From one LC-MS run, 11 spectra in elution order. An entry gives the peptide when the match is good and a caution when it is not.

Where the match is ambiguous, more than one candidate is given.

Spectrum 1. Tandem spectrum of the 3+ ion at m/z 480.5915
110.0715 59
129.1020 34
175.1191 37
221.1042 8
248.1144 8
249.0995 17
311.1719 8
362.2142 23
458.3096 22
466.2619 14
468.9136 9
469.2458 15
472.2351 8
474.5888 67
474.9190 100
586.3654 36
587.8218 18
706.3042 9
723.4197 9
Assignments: y1 at 175.1191 | y4 at 458.3096 | y5 at 586.3654 | y6 at 723.4197 | y6++ at 362.2142 | y8++ at 466.2619 | y10++ at 587.8218 | b2-H2O at 248.1144 | b2-NH3 at 249.0995 | parent-H2O+++ at 474.5888 | parent-NH3+++ at 474.9190 | imm H at 110.0715
Shortlist: {"QHKDHAHQLAVR": 0.99}
Theoretical neutral mass: 1438.7542 Da; Observed mass: 1438.753 Da; Stretches of unproven order: Q1-H2, K3-D4, H5-A6, L9-V11

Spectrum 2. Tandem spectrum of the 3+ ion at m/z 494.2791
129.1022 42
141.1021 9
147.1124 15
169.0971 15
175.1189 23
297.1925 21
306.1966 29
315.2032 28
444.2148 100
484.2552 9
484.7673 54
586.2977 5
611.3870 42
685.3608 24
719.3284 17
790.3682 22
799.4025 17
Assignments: y1 at 147.1124 | y3 at 315.2032 | y6 at 611.3870 | y6++ at 306.1966 | b5 at 586.2977 | b6 at 685.3608 | b7 at 799.4025 | b9++ at 484.2552 | y1-H2O at 129.1022 | y3-H2O at 297.1925
Shortlist: {"NLRDSVNAPAKPAK": 0.99}
Theoretical neutral mass: 1479.8158 Da; Observed mass: 1479.815 Da; Stretches of unproven order: N1-S5, A10-K11, P12-A13

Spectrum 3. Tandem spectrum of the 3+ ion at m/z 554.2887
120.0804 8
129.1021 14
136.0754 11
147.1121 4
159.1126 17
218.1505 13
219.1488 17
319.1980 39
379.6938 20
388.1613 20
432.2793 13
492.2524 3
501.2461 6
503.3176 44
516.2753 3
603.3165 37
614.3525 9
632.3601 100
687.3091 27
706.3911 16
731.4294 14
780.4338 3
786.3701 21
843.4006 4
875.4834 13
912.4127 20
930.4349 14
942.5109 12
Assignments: y1 at 147.1121 | y2 at 218.1505 | y3 at 319.1980 | y4 at 432.2793 | y5 at 503.3176 | y6 at 632.3601 | y7 at 731.4294 | y9 at 875.4834 | b3 at 388.1613 | b4 at 501.2461 | b6 at 687.3091 | b7 at 786.3701 | b8 at 843.4006 | b9 at 930.4349 | y1-H2O at 129.1021 | y6-H2O at 614.3525 | b9-H2O at 912.4127 | imm Y at 136.0754
Shortlist: {"YSHIEGVGSVEAITAK": 0.99}
Theoretical neutral mass: 1659.8468 Da; Observed mass: 1659.844 Da; Stretches of unproven order: Y1-H3, E5-G6

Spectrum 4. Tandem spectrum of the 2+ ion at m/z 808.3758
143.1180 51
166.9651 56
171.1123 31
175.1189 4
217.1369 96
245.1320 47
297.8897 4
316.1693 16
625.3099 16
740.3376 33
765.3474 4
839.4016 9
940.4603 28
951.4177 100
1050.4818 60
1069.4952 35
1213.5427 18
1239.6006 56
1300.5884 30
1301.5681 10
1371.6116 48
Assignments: y1 at 175.1189 | y6 at 765.3474 | y8 at 951.4177 | y9 at 1050.4818 | y10 at 1213.5427 | y11 at 1300.5884 | y12 at 1371.6116 | b2 at 245.1320 | b3 at 316.1693 | a2 at 217.1369
Shortlist: {"MIASYVGENAEFER": 0.99}
Theoretical neutral mass: 1614.7348 Da; Observed mass: 1614.737 Da; Stretches of unproven order: M1-I2, G7-E8, N9-E13

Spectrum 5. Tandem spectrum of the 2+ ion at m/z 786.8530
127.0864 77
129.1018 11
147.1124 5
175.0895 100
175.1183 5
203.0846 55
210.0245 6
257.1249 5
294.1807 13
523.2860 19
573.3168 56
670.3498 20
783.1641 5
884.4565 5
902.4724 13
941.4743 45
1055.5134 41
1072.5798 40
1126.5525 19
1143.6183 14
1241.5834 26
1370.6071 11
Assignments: y1 at 147.1124 | y2 at 294.1807 | y4 at 523.2860 | y5 at 670.3498 | y7 at 884.4565 | y8 at 941.4743 | y9 at 1055.5134 | y10 at 1126.5525 | y11 at 1241.5834 | y12 at 1370.6071 | b2 at 203.0846 | y1-H2O at 129.1018 | a2 at 175.0895
Shortlist: {"AMEDANGVDFTQFK": 0.99}
Theoretical neutral mass: 1571.6926 Da; Observed mass: 1571.691 Da; Stretches of unproven order: A1-M2, V8-D9, T11-Q12
Probably co-isolated: ATQQAGLDTIPAMVR (2+, m/z 786.41): y1 at 175.1183 | y5 at 573.3168 | y8 at 902.4724 | y10 at 1072.5798 | y11 at 1143.6183

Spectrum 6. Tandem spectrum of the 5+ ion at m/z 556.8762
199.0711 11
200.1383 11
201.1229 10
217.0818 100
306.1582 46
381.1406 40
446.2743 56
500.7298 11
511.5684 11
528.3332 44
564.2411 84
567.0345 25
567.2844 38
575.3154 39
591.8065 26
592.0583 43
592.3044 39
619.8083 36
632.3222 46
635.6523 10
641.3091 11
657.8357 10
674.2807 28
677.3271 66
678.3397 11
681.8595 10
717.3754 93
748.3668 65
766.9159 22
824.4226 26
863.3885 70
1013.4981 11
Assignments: y2 at 306.1582 | y4 at 564.2411 | y5 at 677.3271 | y6 at 748.3668 | y7 at 863.3885 | y8++ at 500.7298 | y17+++ at 641.3091 | b19+++ at 678.3397
Shortlist: {"EASEVTNKEGTLAHTLVHDALEEMR": 0.90}
Theoretical neutral mass: 2779.3447 Da; Observed mass: 2779.345 Da; Stretches of unproven order: E1-K8, E9-V17, M24-R25

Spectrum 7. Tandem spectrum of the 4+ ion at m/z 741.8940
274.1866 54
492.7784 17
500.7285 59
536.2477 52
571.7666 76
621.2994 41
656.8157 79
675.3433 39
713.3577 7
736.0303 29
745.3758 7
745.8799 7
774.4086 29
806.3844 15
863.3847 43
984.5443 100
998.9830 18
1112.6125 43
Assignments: y2 at 274.1866 | y6 at 675.3433 | y7 at 774.4086 | y9 at 984.5443 | y9++ at 492.7784 | y11 at 1112.6125 | b7 at 863.3847 | b8++ at 500.7285 | b9++ at 536.2477 | b10++ at 571.7666 | b11++ at 621.2994 | b12++ at 656.8157 | b13++ at 713.3577 | b15++ at 806.3844
Shortlist: {"ARDEEYVHAAVALADKLGAPLVATNDVR": 0.90}
Theoretical neutral mass: 2963.5465 Da; Observed mass: 2963.547 Da; Stretches of unproven order: A1-V7, A14-D15, K16-L17, G18-A19, P20-L21, A23-D26, V27-R28

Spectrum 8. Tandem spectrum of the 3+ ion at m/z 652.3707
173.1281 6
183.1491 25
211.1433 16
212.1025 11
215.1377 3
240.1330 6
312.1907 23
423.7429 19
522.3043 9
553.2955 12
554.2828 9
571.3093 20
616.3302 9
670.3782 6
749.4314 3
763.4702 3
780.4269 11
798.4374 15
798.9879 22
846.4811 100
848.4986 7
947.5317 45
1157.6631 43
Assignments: y4 at 522.3043 | y6 at 749.4314 | y7 at 846.4811 | y7++ at 423.7429 | y8 at 947.5317 | y10 at 1157.6631 | b5 at 571.3093 | b6 at 670.3782 | b7 at 798.4374 | b2-H2O at 212.1025 | b5-H2O at 553.2955 | b5-NH3 at 554.2828 | b7-H2O at 780.4269 | int PL-CO at 183.1491 | int PL at 211.1433 | int TL at 215.1377 | int PLT at 312.1907
Shortlist: {"QTLLDVQPLTPNLFSLR": 0.90}
Theoretical neutral mass: 1954.0888 Da; Observed mass: 1954.090 Da; Stretches of unproven order: Q1-D5, P8-L9, N12-L13, F14-R17

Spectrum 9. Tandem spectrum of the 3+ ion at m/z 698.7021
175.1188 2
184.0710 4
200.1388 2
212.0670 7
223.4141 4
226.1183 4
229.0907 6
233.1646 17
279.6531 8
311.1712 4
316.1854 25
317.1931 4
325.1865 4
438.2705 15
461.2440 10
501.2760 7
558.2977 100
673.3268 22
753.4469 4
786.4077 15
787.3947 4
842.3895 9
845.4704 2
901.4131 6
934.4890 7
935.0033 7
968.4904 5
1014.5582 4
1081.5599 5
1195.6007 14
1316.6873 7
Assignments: y1 at 175.1188 | y4 at 461.2440 | y5 at 558.2977 | y5++ at 279.6531 | y6 at 673.3268 | y7 at 786.4077 | b8 at 968.4904 | b9 at 1081.5599 | b10 at 1195.6007 | int PQ at 226.1183
Shortlist: {"YGYSLRDIINILDPQASR": 0.65, "YGYSLRDIINLLDPQASR": 0.25}
I/L variants: identical fragment masses.
Observed mass: 2093.084 Da

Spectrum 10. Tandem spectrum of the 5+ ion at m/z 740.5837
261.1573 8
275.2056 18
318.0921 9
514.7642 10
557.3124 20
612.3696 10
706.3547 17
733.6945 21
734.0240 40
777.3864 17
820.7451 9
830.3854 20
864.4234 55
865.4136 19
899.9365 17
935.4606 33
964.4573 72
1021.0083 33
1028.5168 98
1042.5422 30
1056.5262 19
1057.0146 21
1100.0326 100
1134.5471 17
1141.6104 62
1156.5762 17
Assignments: y2 at 275.2056 | y6 at 706.3547 | y7 at 777.3864 | y8 at 864.4234 | y9 at 935.4606 | y11 at 1134.5471 | y17++ at 899.9365 | y18++ at 964.4573 | y19++ at 1021.0083 | y20++ at 1056.5262 | y21++ at 1100.0326 | y21+++ at 733.6945 | y22++ at 1156.5762 | b6 at 612.3696 | b10 at 1028.5168 | b10++ at 514.7642 | b11 at 1141.6104 | b20-NH3++ at 1042.5422 | int FL at 261.1573 | int SDD at 318.0921 | y21+++ isotope at 734.0240
Shortlist: {"VVKEGVVSDDIVFLSAIEEADHVIAQASAAMNDKK": 0.90}
Theoretical neutral mass: 3697.8873 Da; Observed mass: 3697.882 Da; Stretches of unproven order: V1-V6, V7-D10, V12-F13, E19-I24, A25-Q26, A30-D33

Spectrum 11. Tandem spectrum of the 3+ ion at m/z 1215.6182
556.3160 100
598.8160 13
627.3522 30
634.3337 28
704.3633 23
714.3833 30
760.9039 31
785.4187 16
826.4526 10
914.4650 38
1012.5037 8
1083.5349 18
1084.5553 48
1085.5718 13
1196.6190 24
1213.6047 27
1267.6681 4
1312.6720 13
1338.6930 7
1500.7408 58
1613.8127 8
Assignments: y5 at 556.3160 | y6 at 627.3522 | y7 at 714.3833 | y8 at 785.4187 | y9 at 914.4650 | y11 at 1084.5553 | y12 at 1213.6047 | y13 at 1312.6720 | y15 at 1500.7408 | y16 at 1613.8127 | b10 at 1012.5037 | b11 at 1083.5349 | b12 at 1196.6190 | b13 at 1267.6681 | b14 at 1338.6930
Shortlist: {"LPGADANPYLAIAASLLC[+57.0215]GYIGMVEGIEASAPVQGR": 0.90}
Theoretical neutral mass: 3643.8378 Da; Observed mass: 3643.833 Da; Stretches of unproven order: L1-L10, S15-Y20, G22-M23, G26-I27, P32-R36

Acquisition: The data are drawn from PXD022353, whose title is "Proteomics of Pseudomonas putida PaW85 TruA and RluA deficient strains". Sample species: Pseudomonas putida KT2440. Experimental condition: strain: PaW85 (KT2440 isogenic); material: whole cells; genotype: wild type; medium: M9 glucose + casamino acids; time: mid-log phase. Proteolytic enzyme: trypsin. Instrument = LTQ Orbitrap XL.